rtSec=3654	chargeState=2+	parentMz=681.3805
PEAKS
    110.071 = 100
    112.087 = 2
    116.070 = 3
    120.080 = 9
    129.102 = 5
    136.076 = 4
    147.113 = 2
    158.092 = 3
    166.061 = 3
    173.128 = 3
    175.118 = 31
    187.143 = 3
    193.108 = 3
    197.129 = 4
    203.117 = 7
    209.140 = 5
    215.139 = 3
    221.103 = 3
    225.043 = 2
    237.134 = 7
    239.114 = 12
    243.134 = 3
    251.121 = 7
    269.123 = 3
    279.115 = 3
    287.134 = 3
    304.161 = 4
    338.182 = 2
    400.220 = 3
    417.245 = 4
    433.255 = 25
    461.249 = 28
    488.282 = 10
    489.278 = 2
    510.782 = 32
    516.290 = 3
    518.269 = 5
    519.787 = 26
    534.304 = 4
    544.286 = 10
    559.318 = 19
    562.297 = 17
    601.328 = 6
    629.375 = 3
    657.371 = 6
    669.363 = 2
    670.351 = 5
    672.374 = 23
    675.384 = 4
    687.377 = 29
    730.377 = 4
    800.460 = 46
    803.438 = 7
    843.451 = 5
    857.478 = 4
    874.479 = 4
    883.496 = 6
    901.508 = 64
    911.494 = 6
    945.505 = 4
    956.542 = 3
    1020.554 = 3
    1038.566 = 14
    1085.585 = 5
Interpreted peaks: 175.118 y1 +R; 304.161 y2 +E; 417.245 y3 +L; 488.282 y4 +A; 559.318 y5 +A; 687.377 y6 +Q; 800.460 y7 +L; 901.508 y8 +T; 1038.566 y9 +H; 519.787 y9²⁺; 461.249 b4; 562.297 b5 +T; 675.384 b6 +L; 803.438 b7 +Q; 874.479 b8 +A; 945.505 b9 +A; 158.092 y1-NH3; 287.134 y2-NH3; 400.220 y3-NH3; 669.363 y6-H2O; 670.351 y6-NH3; 883.496 y8-H2O; 1020.554 y9-H2O; 510.782 y9-H2O²⁺; 544.286 b5-H2O; 657.371 b6-H2O; 197.129 a2; 433.255 a4; 534.304 a5; 672.374 parent-H2O²⁺; 187.143 int TL-CO; 209.140 int VH-CO; 215.139 int TL; 221.103 int HT-H2O; 237.134 int VH; 239.114 int HT; 243.134 int LE; 338.182 int VHT; 110.071 immonium H; 112.087 immonium R-NH3
Interpretation: [Gln->pyro-Glu]-QLVHTLQAALER
Assignment confidence: 99%
Modifications: cyclisation to pyroglutamate on the N-terminus | Elemental formula: C60H100N18O18 | Precursor error: +0.1 ppm | Intensity explained: 86% | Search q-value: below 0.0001 | Organism: Canis lupus | Observed mass: 1360.746 Da | Order not shown by the fragments: Q1-V3

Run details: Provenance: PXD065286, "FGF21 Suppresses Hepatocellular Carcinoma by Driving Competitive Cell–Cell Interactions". Derived from Canis lupus familiaris. The peptides come from proteins digested with trypsin. The instrument in this experiment was Q Exactive.